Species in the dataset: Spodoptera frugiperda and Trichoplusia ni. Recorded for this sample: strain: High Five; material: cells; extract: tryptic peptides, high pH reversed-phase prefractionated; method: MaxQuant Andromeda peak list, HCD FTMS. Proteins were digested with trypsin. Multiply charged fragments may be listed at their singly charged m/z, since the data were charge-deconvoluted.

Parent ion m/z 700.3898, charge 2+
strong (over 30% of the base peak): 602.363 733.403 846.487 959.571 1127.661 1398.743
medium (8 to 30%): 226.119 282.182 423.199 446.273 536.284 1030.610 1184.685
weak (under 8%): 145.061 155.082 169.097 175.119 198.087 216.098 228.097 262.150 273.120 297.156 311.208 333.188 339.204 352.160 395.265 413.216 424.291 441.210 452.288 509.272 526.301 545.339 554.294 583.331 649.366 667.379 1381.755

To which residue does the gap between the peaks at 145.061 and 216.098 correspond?
The interval measures 71.037 and matches alanine (A), residue mass 71.037.

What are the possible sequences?
SGAGPALLMGVLASR
Match confidence: very high, 99%
Competing matches: none

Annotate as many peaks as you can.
[(145.061, "b2"), (155.082, "internal-GP"), (169.097, "internal-PA"), (175.119, "y1"), (198.087, "b3-H2O"), (216.098, "b3"), (226.119, "internal-AGP"), (262.150, "y2"), (273.120, "b4"), (282.182, "internal-PAL"), (297.156, "internal-AGPA"), (333.188, "y3"), (339.204, "internal-GPAL"), (352.160, "b5-H2O"), (395.265, "internal-PALL"), (413.216, "a6"), (423.199, "b6-H2O"), (441.210, "b6"), (446.273, "y4"), (526.301, "a7"), (536.284, "b7-H2O"), (545.339, "y5"), (554.294, "b7"), (583.331, "internal-PALLMG"), (602.363, "y6"), (649.366, "b8-H2O"), (667.379, "b8"), (733.403, "y7"), (846.487, "y8"), (959.571, "y9"), (1030.610, "y10"), (1127.661, "y11"), (1184.685, "y12")]

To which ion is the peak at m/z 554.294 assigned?
The peak at m/z 554.294 is the ion b7, which here means the first 7 residues (SGAGPAL), charge 1+.

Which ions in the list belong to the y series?
y1, y2, y3, y4, y5, y6, y7, y8, y9, y10, y11 and y12.

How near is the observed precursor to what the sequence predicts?
m/z (calc) = 700.3899; error = -0.2 ppm.